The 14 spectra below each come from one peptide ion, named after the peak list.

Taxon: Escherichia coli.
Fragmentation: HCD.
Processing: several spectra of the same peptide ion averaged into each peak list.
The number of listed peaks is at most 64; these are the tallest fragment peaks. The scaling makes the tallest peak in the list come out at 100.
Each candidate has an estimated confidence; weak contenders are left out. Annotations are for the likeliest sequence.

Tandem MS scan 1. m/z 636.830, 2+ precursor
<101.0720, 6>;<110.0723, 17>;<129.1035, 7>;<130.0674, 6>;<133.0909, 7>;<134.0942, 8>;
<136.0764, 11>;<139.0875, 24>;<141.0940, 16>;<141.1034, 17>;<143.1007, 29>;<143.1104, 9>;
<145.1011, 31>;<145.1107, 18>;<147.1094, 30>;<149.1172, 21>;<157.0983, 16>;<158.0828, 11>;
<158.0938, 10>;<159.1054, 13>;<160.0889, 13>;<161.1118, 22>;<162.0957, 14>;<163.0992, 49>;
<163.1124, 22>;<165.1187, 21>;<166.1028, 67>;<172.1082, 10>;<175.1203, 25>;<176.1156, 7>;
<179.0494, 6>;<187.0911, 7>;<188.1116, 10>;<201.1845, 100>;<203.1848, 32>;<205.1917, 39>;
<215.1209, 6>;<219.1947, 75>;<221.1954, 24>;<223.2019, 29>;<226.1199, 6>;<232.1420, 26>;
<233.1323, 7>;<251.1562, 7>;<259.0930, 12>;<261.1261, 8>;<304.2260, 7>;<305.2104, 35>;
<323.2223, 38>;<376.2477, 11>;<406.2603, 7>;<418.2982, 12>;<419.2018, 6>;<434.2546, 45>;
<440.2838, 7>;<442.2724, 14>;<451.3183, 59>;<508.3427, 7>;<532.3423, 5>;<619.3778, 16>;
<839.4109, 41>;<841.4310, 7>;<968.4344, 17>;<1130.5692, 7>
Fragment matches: 136.08 imm. Y, 158.09 y1-NH3, 175.12 y1, 232.14 y2, 305.21 intact tag, 406.26 a1, 434.25 b1, 839.41 y7
Suggested sequence: (itraq8)-EPYFAEGR, probable
PTMs: an iTRAQ 8-plex tag on the N-terminus
Formula: C51[13C]7H85N14[15N]O17
Theoretical neutral mass: 1271.6453 Da

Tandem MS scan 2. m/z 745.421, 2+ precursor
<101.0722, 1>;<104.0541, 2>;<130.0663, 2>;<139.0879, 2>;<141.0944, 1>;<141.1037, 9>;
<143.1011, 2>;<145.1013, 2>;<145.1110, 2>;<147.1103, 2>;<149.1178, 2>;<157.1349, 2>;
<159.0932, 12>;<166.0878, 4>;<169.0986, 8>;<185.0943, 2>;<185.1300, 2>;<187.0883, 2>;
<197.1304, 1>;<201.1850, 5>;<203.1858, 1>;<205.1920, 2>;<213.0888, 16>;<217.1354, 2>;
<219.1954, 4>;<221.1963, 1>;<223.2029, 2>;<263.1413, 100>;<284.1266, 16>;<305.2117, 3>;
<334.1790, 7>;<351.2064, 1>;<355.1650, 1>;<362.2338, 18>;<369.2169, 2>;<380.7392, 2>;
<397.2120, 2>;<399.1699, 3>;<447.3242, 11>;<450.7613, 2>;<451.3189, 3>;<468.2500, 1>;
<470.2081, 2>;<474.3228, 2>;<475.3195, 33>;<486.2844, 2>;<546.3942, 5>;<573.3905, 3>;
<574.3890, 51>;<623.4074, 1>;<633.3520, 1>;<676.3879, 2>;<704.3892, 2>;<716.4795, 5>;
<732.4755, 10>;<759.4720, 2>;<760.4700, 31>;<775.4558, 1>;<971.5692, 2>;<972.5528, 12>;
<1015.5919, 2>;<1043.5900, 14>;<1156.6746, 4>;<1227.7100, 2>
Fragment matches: 141.10 int. AP-CO, 157.13 int. AI-CO, 159.09 imm. W, 166.09 y1, 169.10 int. AP, 185.09 int. PD-CO, 185.13 int. AI, 213.09 int. PD, 263.14 y2, 284.13 int. PDA, 305.21 intact tag, 334.18 y3, 362.23 b1, 397.21 int. PDAI, 399.17 int. WPD, 447.32 a2, 468.25 int. PDAIA, 470.21 int. WPDA, 475.32 b2, 546.39 a3, 574.39 b3, 732.48 a4, 760.47 b4, 972.55 b6, 1015.59 a7, 1043.59 b7, 1156.67 b8, 1227.71 b9
Suggested sequence: (itraq8)-GIVWPDAIAPF, secure
PTMs: an iTRAQ 8-plex tag on the N-terminus
Formula: C66[13C]7H108N15[15N]O17
Theoretical neutral mass: 1488.8284 Da

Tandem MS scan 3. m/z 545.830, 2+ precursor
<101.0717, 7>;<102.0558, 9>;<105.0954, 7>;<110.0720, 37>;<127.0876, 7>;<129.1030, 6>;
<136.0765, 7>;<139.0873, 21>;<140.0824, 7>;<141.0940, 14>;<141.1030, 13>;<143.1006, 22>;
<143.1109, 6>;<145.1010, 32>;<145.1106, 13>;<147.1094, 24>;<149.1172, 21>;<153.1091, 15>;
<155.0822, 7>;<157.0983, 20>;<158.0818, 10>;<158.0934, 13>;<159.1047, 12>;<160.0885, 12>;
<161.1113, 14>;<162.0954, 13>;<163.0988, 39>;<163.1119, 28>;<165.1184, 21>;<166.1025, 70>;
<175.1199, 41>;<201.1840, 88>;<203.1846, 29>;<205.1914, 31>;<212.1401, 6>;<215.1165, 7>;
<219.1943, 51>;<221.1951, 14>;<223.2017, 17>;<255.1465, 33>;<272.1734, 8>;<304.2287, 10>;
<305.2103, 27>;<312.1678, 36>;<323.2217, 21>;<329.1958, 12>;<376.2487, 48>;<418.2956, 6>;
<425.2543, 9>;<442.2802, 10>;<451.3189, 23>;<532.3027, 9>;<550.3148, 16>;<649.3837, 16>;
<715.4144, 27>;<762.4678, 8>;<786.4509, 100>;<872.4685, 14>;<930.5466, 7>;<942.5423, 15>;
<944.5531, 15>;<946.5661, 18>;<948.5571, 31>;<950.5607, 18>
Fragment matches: 158.09 y1-NH3, 175.12 y1, 255.15 y2-NH3, 272.17 y2, 305.21 intact tag, 312.17 y3-NH3, 329.20 y3, 376.25 b1, 425.25 y4-NH3, 442.28 y4, 532.30 b3-H2O, 550.31 b3, 649.38 b4, 715.41 y7, 762.47 b5
Suggested sequence: (itraq8)-ASSVLGPR, secure
PTMs: an iTRAQ 8-plex tag on the N-terminus
Formula: C40[13C]7H83N14[15N]O14
Theoretical neutral mass: 1089.6449 Da

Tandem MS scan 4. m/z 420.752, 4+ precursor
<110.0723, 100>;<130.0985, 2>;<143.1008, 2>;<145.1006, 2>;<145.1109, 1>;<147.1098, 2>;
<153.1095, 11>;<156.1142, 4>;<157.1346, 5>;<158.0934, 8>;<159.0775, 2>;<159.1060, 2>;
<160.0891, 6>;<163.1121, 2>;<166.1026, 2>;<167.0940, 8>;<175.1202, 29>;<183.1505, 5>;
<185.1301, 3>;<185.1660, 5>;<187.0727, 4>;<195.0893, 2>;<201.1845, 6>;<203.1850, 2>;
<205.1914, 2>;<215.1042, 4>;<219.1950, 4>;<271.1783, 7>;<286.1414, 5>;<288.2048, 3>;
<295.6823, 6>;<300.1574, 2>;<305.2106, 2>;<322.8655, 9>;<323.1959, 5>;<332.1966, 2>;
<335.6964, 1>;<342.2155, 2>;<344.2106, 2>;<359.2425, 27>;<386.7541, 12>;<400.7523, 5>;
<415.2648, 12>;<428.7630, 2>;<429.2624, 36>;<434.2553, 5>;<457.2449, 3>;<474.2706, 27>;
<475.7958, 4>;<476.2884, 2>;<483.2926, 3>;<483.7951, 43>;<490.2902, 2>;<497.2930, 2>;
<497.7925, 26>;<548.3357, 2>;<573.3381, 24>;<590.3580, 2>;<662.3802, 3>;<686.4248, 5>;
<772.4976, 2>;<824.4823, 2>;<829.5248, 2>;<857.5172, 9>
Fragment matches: 110.07 imm. H, 157.13 int. AL-CO, 158.09 y1-NH3, 159.08 int. DA-CO, 167.09 int. GH-CO, 175.12 y1, 185.13 int. AL, 187.07 int. DA, 195.09 int. GH, 215.10 int. VD, 271.18 y2-NH3, 286.14 int. VDA, 288.20 y2, 295.68 b2++, 300.16 int. DAL, 305.21 intact tag, 332.20 b6+++, 335.70 b3-NH3++, 342.22 y3-NH3, 344.21 b3++, 359.24 y3, 400.75 b4++, 429.26 b5++, 434.26 b1, 457.24 y4-NH3, 474.27 y4, 497.29 y9++, 497.79 b6++, 573.34 y5, 590.36 b2, 686.42 y6, 829.52 a5, 857.52 b5
Suggested sequence: (itraq8)-ERPIGHLVDALR, secure
PTMs: an iTRAQ 8-plex tag on the N-terminus
Formula: C67[13C]7H126N23[15N]O20
Theoretical neutral mass: 1678.9785 Da

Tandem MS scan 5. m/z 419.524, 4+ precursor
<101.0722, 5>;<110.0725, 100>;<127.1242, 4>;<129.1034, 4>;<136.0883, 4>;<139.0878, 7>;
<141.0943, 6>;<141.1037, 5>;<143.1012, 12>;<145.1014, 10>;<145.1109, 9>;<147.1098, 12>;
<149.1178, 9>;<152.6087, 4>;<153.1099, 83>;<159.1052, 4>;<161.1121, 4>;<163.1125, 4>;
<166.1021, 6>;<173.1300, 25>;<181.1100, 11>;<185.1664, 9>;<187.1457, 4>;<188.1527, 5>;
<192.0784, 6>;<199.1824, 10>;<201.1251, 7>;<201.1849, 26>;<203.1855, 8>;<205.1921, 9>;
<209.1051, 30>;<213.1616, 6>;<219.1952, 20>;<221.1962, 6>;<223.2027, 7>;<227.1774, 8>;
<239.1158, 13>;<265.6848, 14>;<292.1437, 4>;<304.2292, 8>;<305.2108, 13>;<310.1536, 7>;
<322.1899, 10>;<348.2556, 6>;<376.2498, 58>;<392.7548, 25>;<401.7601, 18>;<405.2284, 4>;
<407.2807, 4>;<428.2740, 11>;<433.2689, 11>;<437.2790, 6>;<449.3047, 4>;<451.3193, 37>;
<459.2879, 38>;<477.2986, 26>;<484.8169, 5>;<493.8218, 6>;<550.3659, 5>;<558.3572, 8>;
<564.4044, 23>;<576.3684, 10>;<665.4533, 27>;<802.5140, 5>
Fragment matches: 110.07 imm. H, 173.13 int. TV-CO, 181.11 int. AH-CO, 185.17 int. VI-CO, 199.18 int. IL-CO, 201.13 int. TV, 209.11 int. AH, 213.16 int. VI, 227.18 int. IL, 239.12 int. HT, 292.14 int. AHT-H2O, 305.21 intact tag, 310.15 int. AHT, 322.19 int. LAH, 348.26 a1, 376.25 b1, 392.75 y4-H2O++, 401.76 y4++, 428.27 y5-H2O++, 437.28 y5++, 449.30 a2, 451.32 y1, 459.29 b2-H2O, 477.30 b2, 484.82 y6-H2O++, 493.82 y6++, 550.37 y7++, 558.36 b3-H2O, 564.40 y2, 576.37 b3, 665.45 y3
Suggested sequence: (itraq8)-ATVILAHTIK(itraq8), secure
PTMs: an iTRAQ 8-plex tag on the N-terminus and an iTRAQ 8-plex tag on K10
Formula: C63[13C]14H135N19[15N]2O19
Theoretical neutral mass: 1674.0653 Da

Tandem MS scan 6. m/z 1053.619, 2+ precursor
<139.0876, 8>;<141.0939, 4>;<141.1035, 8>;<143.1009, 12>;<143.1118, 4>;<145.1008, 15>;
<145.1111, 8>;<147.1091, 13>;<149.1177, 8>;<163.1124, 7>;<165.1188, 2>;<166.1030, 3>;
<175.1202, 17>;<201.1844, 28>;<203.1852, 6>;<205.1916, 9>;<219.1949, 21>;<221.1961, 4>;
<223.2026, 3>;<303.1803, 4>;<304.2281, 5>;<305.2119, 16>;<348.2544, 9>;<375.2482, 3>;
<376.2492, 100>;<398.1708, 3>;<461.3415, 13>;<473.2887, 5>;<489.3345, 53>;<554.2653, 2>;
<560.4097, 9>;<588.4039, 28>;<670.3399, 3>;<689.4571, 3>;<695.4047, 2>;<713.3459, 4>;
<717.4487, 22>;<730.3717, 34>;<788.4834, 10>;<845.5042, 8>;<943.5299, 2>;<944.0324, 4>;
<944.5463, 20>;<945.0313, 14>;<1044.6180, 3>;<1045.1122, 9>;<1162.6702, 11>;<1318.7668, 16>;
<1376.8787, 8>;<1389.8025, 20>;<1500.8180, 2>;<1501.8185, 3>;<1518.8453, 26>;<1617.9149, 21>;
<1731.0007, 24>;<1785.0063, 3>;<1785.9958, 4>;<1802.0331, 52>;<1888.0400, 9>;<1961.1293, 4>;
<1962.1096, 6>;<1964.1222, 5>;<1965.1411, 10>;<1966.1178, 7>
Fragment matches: 175.12 y1, 303.18 y3, 305.21 intact tag, 348.25 a1, 376.25 b1, 461.34 a2, 473.29 y5, 489.33 b2, 560.41 a3, 588.40 b3, 689.46 a4, 695.40 y11++, 713.35 y7-NH3, 717.45 b4, 730.37 y7, 788.48 b5, 845.50 b6, 1044.62 parent-H2O++, 1045.11 parent-NH3++, 1162.67 y8, 1318.77 y10, 1376.88 b8, 1389.80 y11, 1500.82 y12-H2O, 1501.82 y12-NH3, 1518.85 y12, 1617.91 y13, 1731.00 y14
Suggested sequence: (itraq8)-ALVEAGVK(itraq8)PC(cam)GLGAR, secure
PTMs: an iTRAQ 8-plex tag on the N-terminus, an iTRAQ 8-plex tag on K8 and carbamidomethylation on C10
Formula: C78[13C]14H160N26[15N]2O25S
Theoretical neutral mass: 2105.2241 Da

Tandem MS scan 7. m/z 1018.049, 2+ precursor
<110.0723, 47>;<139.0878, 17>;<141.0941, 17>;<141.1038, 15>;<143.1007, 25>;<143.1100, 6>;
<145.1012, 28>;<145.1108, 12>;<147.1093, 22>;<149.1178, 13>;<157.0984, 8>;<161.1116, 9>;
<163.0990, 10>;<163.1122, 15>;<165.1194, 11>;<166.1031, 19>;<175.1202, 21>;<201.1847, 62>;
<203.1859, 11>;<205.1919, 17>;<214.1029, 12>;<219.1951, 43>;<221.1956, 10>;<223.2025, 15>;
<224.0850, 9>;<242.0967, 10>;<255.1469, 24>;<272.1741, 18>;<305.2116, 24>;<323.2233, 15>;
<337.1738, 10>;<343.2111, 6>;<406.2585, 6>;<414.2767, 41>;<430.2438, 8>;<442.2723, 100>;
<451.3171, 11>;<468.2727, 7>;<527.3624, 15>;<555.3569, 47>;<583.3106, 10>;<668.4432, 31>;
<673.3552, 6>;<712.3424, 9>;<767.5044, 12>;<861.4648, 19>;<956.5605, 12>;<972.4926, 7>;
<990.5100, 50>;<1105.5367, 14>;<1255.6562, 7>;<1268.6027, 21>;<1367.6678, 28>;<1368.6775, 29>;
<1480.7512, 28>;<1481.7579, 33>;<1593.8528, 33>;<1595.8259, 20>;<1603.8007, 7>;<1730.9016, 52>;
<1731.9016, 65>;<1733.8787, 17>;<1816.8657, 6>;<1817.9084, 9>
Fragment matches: 110.07 imm. H, 175.12 y1, 255.15 y2-NH3, 272.17 y2, 305.21 intact tag, 343.21 y3, 414.28 a1, 430.24 y4, 442.27 b1, 527.36 a2, 555.36 b2, 668.44 b3, 673.36 b9++, 767.50 b4, 861.46 y8, 972.49 y9-H2O, 990.51 y9, 1105.54 y10, 1268.60 y11, 1367.67 y12, 1368.68 y12 iso1, 1480.75 y13, 1481.76 y13 iso1, 1593.85 y14
Suggested sequence: (itraq8)-HLIVYDEGNLFSAPR, secure
PTMs: an iTRAQ 8-plex tag on the N-terminus
Formula: C86[13C]7H143N24[15N]O26
Theoretical neutral mass: 2034.0841 Da

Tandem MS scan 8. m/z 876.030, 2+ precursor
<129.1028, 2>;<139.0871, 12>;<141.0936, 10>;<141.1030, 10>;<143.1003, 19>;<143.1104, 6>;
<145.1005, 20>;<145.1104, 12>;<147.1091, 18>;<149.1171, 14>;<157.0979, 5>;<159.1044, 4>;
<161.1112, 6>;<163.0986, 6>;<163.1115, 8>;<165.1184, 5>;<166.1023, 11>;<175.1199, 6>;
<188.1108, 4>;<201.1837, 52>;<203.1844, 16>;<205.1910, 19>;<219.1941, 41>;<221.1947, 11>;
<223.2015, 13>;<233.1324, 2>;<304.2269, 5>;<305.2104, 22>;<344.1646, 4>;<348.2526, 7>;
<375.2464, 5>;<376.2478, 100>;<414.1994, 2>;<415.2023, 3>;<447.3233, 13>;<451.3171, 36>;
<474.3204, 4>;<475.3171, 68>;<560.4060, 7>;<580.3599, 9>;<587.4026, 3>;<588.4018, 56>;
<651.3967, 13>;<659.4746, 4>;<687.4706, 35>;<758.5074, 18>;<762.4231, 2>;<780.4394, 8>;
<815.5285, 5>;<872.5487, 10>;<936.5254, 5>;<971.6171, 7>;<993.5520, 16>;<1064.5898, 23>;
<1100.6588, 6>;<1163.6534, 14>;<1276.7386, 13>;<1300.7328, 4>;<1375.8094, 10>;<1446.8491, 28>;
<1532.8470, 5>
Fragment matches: 129.10 int. GV-CO, 157.10 int. GV, 305.21 intact tag, 348.25 a1, 376.25 b1, 447.32 a2, 451.32 y1, 475.32 b2, 560.41 a3, 580.36 y2, 588.40 b3, 651.40 y3, 659.47 a4, 687.47 b4, 758.51 b5, 762.42 y4-H2O, 780.44 y4, 815.53 b6, 872.55 b7, 936.53 y6, 971.62 b8, 993.55 y7, 1064.59 y8, 1100.66 b9, 1163.65 y9, 1276.74 y10, 1300.73 b11, 1375.81 y11
Suggested sequence: (itraq8)-AVLVAGGVEAEK(itraq8), secure
PTMs: an iTRAQ 8-plex tag on the N-terminus and an iTRAQ 8-plex tag on K12
Formula: C64[13C]14H135N19[15N]2O23
Theoretical neutral mass: 1750.0450 Da

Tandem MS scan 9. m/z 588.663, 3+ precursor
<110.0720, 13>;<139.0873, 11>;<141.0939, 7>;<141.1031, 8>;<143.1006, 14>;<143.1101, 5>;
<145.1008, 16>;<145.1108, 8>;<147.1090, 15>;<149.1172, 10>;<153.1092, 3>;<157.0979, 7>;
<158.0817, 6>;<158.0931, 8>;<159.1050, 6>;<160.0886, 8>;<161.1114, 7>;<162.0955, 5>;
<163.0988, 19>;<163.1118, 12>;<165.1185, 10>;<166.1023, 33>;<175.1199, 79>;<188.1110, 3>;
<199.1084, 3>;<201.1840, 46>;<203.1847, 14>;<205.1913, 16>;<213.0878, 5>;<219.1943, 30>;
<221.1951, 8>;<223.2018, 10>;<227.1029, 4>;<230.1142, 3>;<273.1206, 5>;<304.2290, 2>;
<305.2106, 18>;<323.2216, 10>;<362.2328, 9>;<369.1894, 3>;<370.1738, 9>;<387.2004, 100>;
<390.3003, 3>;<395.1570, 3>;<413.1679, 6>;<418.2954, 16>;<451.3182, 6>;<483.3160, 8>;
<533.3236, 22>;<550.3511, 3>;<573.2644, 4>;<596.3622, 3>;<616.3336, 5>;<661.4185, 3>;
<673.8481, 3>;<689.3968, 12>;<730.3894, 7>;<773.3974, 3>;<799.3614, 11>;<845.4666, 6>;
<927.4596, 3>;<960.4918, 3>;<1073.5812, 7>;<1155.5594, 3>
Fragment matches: 158.09 y1-NH3, 175.12 y1, 273.12 y2-NH3, 305.21 intact tag, 369.19 y3-H2O, 370.17 y3-NH3, 387.20 y3, 390.30 a1, 413.17 int. PEAD, 418.30 b1, 483.32 b3++, 533.32 b2, 573.26 y5, 596.36 b5++, 616.33 y8++, 673.85 y9++, 689.40 b7++, 799.36 y7
Suggested sequence: (itraq8)-IDK(itraq8)PEADPDR, secure
PTMs: an iTRAQ 8-plex tag on the N-terminus and an iTRAQ 8-plex tag on K3
Formula: C62[13C]14H126N20[15N]2O25
Theoretical neutral mass: 1762.9675 Da

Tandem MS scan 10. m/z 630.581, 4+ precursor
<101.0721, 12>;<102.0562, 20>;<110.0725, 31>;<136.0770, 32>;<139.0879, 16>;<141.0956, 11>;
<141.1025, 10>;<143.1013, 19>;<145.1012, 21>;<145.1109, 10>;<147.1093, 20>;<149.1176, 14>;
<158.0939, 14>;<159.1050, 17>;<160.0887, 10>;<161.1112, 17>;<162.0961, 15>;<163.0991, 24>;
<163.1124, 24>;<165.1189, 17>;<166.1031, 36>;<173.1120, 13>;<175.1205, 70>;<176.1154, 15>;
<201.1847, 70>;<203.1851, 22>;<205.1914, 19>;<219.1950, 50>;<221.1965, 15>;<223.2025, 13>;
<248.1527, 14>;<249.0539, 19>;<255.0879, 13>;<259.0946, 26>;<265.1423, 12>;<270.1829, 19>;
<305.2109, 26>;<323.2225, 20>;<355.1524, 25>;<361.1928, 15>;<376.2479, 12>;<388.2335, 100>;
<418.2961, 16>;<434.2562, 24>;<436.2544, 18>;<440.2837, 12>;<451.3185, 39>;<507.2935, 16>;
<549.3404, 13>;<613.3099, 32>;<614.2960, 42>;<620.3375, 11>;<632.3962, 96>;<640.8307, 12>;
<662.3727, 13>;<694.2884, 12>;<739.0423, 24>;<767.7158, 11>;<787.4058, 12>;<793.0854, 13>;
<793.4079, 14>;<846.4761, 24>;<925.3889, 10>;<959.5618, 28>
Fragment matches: 102.06 imm. E, 158.09 y1-NH3, 175.12 y1, 305.21 intact tag, 434.26 b1, 620.34 y7++, 640.83 b8++, 662.37 b3, 694.29 y5
Suggested sequence: (itraq8)-ELDREFGELK(itraq8)EETC(cam)R, probable
PTMs: an iTRAQ 8-plex tag on the N-terminus, an iTRAQ 8-plex tag on K10 and carbamidomethylation on C14
Formula: C93[13C]14H175N29[15N]2O36S
Theoretical neutral mass: 2518.2947 Da

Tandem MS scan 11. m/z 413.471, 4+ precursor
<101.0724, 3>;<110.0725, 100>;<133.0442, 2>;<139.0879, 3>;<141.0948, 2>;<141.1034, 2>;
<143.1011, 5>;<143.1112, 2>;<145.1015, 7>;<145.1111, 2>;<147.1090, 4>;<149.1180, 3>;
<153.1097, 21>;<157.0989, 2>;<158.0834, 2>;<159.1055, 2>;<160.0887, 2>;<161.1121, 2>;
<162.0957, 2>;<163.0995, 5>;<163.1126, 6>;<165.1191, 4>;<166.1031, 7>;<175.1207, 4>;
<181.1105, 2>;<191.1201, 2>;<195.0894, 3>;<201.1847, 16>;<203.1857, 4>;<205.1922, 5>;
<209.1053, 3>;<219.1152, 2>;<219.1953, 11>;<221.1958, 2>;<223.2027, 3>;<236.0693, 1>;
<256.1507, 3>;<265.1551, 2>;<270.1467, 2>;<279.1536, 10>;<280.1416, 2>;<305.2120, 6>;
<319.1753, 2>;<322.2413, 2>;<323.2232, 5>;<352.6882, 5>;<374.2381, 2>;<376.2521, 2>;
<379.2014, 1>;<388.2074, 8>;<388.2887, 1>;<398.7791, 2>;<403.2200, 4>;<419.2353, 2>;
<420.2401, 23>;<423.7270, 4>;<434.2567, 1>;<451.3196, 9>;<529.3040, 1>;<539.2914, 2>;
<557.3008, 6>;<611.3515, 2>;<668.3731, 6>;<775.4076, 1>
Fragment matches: 110.07 imm. H, 133.04 imm. C(cam), 181.11 int. AH-CO, 191.12 int. FA-CO, 195.09 int. HG, 209.11 int. AH, 219.12 int. FA, 270.15 b2-H2O++, 279.15 b2++, 280.14 int. AAH, 305.21 intact tag, 352.69 b3++, 379.20 b4-H2O++, 388.21 b4++, 403.22 y4++, 420.24 b1, 423.73 b5++, 451.32 y1, 529.30 a2, 539.29 b2-H2O, 557.30 b2, 611.35 y2, 668.37 y3, 775.41 b4
Suggested sequence: (itraq8)-DHFAAHGC(cam)K(itraq8), secure
PTMs: an iTRAQ 8-plex tag on the N-terminus, carbamidomethylation on C8 and an iTRAQ 8-plex tag on K9
Formula: C58[13C]14H111N21[15N]2O19S
Theoretical neutral mass: 1649.8558 Da

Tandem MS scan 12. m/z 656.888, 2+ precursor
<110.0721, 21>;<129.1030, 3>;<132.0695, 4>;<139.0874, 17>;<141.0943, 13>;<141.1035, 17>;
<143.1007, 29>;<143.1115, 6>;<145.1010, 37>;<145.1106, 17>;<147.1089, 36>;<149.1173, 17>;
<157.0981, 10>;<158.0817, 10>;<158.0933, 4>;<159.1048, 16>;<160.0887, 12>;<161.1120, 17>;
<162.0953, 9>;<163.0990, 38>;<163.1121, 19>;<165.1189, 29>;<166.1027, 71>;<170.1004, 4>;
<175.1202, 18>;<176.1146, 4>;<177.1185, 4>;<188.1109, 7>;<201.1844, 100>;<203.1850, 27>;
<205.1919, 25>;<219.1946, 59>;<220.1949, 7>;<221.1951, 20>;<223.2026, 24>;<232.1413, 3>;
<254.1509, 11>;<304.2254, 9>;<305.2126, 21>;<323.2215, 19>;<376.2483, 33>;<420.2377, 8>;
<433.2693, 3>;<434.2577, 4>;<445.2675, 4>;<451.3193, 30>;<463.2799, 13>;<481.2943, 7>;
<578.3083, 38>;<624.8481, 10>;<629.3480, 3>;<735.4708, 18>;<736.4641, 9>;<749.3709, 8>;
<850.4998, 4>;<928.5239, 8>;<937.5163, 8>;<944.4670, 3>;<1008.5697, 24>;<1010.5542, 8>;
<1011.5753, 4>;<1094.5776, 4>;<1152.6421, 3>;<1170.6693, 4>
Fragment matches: 305.21 intact tag, 376.25 b1, 445.27 b2-H2O, 451.32 y1, 463.28 b2, 578.31 b3, 735.47 y4, 736.46 y4 iso1, 749.37 b5, 850.50 y5, 937.52 y6
Suggested sequence: (itraq8)-ASN(deam)GNLK(itraq8), probable
PTMs: an iTRAQ 8-plex tag on the N-terminus, deamidation on N3 and an iTRAQ 8-plex tag on K7
Formula: C42[13C]14H97N15[15N]2O18
Theoretical neutral mass: 1311.7608 Da

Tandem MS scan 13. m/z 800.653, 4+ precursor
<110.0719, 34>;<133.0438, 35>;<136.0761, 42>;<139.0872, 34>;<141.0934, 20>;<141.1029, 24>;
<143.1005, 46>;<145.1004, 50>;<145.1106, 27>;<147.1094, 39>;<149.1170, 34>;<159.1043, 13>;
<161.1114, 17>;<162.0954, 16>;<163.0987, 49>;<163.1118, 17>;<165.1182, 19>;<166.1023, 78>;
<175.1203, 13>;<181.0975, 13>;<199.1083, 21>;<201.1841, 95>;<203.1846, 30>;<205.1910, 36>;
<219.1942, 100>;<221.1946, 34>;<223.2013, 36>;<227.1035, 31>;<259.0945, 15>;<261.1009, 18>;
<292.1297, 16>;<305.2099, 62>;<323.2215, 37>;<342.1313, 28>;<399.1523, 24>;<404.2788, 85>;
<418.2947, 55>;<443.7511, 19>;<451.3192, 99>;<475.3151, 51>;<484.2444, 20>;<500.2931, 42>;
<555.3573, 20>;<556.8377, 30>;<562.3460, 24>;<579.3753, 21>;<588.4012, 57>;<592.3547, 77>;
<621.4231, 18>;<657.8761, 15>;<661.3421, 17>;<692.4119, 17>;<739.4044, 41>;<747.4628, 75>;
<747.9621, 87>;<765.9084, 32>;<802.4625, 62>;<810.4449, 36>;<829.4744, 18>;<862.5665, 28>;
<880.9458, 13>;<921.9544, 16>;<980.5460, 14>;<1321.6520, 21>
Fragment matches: 110.07 imm. H, 133.04 imm. C(cam), 305.21 intact tag, 342.13 int. PED, 399.15 int. PEDG, 418.29 b1, 443.75 b5++, 451.32 y1, 500.29 b6++, 555.36 b2, 556.84 b7++, 562.35 y2-NH3, 579.38 y2, 592.35 b8++, 657.88 b9++, 661.34 y9++, 692.41 b3, 739.40 y3, 765.91 b11++, 810.44 y4, 829.47 b4, 980.55 y6, 1321.65 y9
Suggested sequence: (itraq8)-IHHHGLLAMTDC(cam)STPEDGLAC(cam)QK(itraq8), secure
PTMs: an iTRAQ 8-plex tag on the N-terminus, carbamidomethylation on C12, carbamidomethylation on C21 and an iTRAQ 8-plex tag on K23
Formula: C121[13C]14H219N39[15N]2O42S3
Theoretical neutral mass: 3198.5834 Da

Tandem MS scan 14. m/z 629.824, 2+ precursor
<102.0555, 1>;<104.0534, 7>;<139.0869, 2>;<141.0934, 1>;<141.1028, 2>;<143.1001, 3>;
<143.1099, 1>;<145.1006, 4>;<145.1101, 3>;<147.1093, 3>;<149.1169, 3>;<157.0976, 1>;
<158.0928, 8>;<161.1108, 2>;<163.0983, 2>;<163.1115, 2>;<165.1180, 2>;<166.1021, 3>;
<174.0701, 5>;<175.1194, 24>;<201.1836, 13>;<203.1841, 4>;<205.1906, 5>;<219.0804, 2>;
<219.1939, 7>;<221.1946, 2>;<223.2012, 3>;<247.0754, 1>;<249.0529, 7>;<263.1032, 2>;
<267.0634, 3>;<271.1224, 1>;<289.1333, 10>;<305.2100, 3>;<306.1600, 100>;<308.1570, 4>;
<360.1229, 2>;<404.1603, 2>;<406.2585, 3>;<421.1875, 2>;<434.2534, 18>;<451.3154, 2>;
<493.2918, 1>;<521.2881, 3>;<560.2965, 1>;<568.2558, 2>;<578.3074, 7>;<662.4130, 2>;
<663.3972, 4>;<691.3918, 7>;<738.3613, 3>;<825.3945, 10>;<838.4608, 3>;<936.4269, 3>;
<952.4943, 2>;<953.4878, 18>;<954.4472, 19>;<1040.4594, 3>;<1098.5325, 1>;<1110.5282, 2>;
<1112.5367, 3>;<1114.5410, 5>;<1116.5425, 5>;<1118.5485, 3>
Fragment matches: 102.06 imm. E, 104.05 imm. M, 158.09 y1-NH3, 175.12 y1, 219.08 int. DM-CO, 247.08 int. DM, 263.10 int. FD, 289.13 y2-NH3, 305.21 intact tag, 306.16 y2, 404.16 y3-NH3, 406.26 a1, 421.19 y3, 434.25 b1, 493.29 a2, 521.29 b2, 560.30 b3-H2O, 568.26 y4, 578.31 b3, 663.40 a4, 691.39 b4, 738.36 y6, 825.39 y7, 838.46 b5, 953.49 b6
Suggested sequence: (itraq8)-ESGLFDMR, secure
PTMs: an iTRAQ 8-plex tag on the N-terminus
Formula: C47[13C]7H87N14[15N]O17S
Theoretical neutral mass: 1257.6330 Da